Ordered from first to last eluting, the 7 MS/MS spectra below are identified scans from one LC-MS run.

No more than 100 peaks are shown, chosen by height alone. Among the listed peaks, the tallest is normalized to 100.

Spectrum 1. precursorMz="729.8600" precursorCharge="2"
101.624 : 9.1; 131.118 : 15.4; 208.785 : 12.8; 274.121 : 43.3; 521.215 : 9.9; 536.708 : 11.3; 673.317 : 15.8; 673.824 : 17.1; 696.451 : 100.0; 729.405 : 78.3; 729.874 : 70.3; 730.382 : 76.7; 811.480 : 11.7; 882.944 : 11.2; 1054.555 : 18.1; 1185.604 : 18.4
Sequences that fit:
#1 IC[Carbamidomethyl]MNEDPAKRPK, very likely, 90%
Source protein: Scaffold protein ILK (ILK, Q13418); Location: 427-438
Explained peaks:
y6	696.451
b2	274.121
y10	1185.604
y9	1054.555
y11 2+ isotope	673.824
y11 2+	673.317
y7	811.480

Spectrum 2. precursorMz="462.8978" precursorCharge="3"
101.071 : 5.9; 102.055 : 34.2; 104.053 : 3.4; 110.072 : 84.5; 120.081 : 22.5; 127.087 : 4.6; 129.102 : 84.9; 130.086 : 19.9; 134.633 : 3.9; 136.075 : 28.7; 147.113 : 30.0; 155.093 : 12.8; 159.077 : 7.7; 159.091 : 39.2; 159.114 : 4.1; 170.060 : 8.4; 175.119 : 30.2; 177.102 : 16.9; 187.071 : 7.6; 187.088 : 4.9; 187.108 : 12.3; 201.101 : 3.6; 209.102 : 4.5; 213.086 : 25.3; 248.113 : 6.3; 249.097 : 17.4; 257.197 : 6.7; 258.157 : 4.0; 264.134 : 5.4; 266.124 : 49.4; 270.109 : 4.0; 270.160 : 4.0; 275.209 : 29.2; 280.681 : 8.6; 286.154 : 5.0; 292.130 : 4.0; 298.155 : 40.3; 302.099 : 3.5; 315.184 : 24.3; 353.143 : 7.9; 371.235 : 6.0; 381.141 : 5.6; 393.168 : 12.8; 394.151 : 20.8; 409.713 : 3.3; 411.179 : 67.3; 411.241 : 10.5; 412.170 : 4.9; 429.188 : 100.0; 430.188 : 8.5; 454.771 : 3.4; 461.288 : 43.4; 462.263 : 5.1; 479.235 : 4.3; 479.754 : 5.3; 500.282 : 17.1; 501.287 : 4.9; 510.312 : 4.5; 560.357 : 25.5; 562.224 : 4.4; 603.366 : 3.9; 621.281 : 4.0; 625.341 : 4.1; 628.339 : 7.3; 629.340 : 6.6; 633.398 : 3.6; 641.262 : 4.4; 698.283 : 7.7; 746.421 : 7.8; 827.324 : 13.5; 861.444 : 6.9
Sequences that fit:
#1 HQYPDGEVWKK, near certain, 99%
Source protein: Mitochondrial enolase superfamily member 1 (ENOSF1, Q7L5Y1); Location: 426-436
Explained peaks:
b3	429.188
y1-H2O	129.102
imm H	110.072
b3-H2O	411.179
b2	266.124
y3	461.288
imm W	159.091
imm E	102.055
y1	147.113
y2	275.209
imm Y	136.075
y4	560.357
int PD	213.086
int WK	315.184
y1-NH3	130.086
b2-NH3	249.097
b7	827.324
y4 2+	280.681
b3 isotope	430.188
y6	746.421
int GE-CO	159.077
b6	698.283
int GE	187.071
y7	861.444
y2-H2O	257.197
b2-H2O	248.113
imm Q	101.071
int QY-CO	264.134
y8 2+	479.754
int VW	286.154
b5	641.262
int PDG	270.109
int QY	292.130
int DGE	302.099

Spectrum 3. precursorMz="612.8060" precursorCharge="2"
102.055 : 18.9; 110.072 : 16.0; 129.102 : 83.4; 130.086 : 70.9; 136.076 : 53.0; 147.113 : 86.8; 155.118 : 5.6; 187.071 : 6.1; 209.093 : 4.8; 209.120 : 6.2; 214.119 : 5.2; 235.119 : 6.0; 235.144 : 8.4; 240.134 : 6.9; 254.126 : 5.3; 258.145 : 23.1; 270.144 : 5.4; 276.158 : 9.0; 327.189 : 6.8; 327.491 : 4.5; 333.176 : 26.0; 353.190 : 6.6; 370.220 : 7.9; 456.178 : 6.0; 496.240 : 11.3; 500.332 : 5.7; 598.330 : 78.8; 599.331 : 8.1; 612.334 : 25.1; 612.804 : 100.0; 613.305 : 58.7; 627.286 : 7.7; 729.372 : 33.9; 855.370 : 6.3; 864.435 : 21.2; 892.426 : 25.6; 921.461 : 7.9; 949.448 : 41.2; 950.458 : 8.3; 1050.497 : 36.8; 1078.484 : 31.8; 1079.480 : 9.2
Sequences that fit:
#1 VNRLDMYGEK, near certain, 99%
Explained peaks:
parent 2+	612.804
y1	147.113
y1-H2O	129.102
b5	598.330
y1-NH3	130.086
parent 2+ isotope	613.305
imm Y	136.076
b8	949.448
a9	1050.497
b6	729.372
b9	1078.484
y3	333.176
b7	892.426
y2-H2O	258.145
a7	864.435
imm E	102.055
y4	496.240
b9 isotope	1079.480
y2	276.158
b8 isotope	950.458
b5 isotope	599.331
b3	370.220
a8	921.461
y5	627.286
b3-NH3	353.190
int GE	187.071
b2	214.119

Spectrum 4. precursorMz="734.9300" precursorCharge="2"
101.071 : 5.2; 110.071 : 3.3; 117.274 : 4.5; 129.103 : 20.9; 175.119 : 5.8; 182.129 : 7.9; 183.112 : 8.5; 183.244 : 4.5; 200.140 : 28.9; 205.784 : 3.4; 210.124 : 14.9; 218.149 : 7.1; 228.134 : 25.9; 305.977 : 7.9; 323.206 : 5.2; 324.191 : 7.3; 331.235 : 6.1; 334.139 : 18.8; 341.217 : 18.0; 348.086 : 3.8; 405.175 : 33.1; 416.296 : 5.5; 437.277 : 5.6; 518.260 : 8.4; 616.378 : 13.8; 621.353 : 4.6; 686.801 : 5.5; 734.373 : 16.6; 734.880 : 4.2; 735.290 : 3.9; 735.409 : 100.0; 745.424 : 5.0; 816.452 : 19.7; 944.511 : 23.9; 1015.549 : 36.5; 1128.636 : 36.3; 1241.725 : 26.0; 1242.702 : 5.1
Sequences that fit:
#1 QVLLAQAEAEKIR, near certain, 99%
Source protein: Flotillin-2 (FLOT2, Q14254); Location: 308-320
Explained peaks:
y9	1015.549
y10	1128.636
a2	200.140
y11	1241.725
b2	228.134
y8	944.511
y7	816.452
b3	341.217
b2-H2O	210.124
y5	616.378
b3-NH3	324.191
y1	175.119
b4-NH3	437.277
y3	416.296
a1	101.071
b3-H2O	323.206
y6	745.424
y11 2+	621.353

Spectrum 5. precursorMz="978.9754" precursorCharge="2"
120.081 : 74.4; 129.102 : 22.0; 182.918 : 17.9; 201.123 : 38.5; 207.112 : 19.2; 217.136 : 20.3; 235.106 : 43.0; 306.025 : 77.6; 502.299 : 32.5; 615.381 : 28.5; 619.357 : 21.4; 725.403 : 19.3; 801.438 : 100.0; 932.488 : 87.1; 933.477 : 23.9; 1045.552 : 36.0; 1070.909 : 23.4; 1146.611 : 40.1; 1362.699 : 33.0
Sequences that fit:
#1 FSLSC[Carbamidomethyl]SETLMGELGNIAK, very likely, 90%
Source protein: Guanine deaminase (GDA, Q9Y2T3); Location: 214-231
Explained peaks:
y8	801.438
y9	932.488
imm F	120.081
b2	235.106
y11	1146.611
y2-NH3	201.123
y10	1045.552
y13	1362.699
y5	502.299
y6	615.381
y1-H2O	129.102
a2	207.112

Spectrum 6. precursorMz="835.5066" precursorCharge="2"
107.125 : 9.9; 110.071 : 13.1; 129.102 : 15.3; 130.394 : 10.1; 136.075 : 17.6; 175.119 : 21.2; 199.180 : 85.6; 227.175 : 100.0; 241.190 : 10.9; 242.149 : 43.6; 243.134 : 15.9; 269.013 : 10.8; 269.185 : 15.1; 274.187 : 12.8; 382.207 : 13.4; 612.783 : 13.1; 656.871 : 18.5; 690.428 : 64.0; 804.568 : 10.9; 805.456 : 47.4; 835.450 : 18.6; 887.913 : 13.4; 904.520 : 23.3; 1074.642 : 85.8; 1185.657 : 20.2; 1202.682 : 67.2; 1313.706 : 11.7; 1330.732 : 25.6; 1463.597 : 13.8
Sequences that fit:
#1 LIIQQGLVDGVFLVR, near certain, 99%
Source protein: Growth factor receptor-bound protein 14 (GRB14, Q14449); Location: 452-466
Explained peaks:
b2	227.175
a2	199.180
y11	1202.682
y6	690.428
y7	805.456
int IQ	242.149
y8	904.520
y1	175.119
y11-NH3	1185.657
y12-H2O 2+	656.871
y2	274.187

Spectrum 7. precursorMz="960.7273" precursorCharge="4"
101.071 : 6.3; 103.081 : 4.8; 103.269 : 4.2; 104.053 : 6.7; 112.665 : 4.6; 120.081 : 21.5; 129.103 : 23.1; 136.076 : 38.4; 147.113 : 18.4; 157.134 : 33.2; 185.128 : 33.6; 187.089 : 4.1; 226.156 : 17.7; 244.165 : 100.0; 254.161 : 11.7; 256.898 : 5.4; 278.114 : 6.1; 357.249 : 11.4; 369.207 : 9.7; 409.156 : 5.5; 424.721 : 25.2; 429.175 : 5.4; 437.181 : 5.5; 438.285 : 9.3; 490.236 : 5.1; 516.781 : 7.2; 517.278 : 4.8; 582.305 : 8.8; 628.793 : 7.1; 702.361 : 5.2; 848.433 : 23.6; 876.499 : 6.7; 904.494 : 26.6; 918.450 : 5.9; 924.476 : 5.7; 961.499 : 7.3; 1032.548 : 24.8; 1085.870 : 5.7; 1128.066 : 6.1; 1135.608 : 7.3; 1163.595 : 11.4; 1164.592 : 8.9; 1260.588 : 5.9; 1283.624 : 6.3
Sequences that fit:
#1 IAPRPPNSAQMYNFTSFAMVLNEVDKDMESVIPK, very likely, 90%
Source protein: Oxysterol-binding protein-related protein 1 (OSBPL1A, Q9BXW6); Location: 836-869
Explained peaks:
y2	244.165
imm Y	136.076
b2	185.128
a2	157.134
b9	904.494
b10	1032.548
y1-H2O	129.103
imm F	120.081
y1	147.113
y2-H2O	226.156
int PR	254.161
y3	357.249
b11	1163.595
b4	438.285
b11 isotope	1164.592
b11 2+	582.305
a11	1135.608
b10 2+	516.781
a9	876.499
imm M	104.053
imm Q	101.071
int YN	278.114
y8	918.450
int MYN	409.156
b10 2+ isotope	517.278

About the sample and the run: Sample organism: Homo sapiens. Experimental condition: run type: fraction series; material: kidney cortex biopsy, pooled; fraction: gel slice 14. Protease: trypsin. The spectra were recorded on Q Exactive HF.